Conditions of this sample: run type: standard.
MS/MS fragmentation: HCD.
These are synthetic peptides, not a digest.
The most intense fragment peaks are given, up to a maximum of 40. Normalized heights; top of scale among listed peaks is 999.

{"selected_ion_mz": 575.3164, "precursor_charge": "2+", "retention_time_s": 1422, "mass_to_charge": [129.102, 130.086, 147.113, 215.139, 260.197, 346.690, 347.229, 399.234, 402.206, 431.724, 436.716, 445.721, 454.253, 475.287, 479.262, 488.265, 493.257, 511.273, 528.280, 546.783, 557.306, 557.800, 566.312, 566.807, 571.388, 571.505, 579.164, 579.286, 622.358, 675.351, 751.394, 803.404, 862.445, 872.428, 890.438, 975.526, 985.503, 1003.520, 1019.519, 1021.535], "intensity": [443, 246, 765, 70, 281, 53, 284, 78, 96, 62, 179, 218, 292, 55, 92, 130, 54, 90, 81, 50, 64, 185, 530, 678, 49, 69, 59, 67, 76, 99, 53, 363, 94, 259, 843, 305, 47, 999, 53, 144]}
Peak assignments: 147.113 (y1 +K), 260.197 (y2 +L), 347.229 (y3 +S), 475.287 (y4 +Q), 622.358 (y5 +F), 751.394 (y6 +E), 454.253 (y7^2 +R), 399.234 (b3 +LER), 528.280 (b4 +E), 675.351 (b5 +F), 803.404 (b6 +Q), 402.206 (b6^2), 890.438 (b7 +S), 445.721 (b7^2), 1003.520 (b8 +L), 129.102 (y1-H2O), 130.086 (y1-NH3), 1019.519 (y8-NH3), 872.428 (b7-H2O), 436.716 (b7-H2O^2), 985.503 (b8-H2O), 493.257 (b8-H2O^2), 215.139 (a2), 862.445 (a7), 975.526 (a8), 566.312 (precursor-H2O^2), 566.807 (precursor-NH3^2)
Sequence: LEREFQSLK (confidence 0.99)
PTMs: none | Elemental formula: C51H84N14O16 | Mass error: -0.6 ppm | Matched intensity: 87% | Cleavages seen: 7 of 8 | Residues whose order the peaks leave open: L1-E2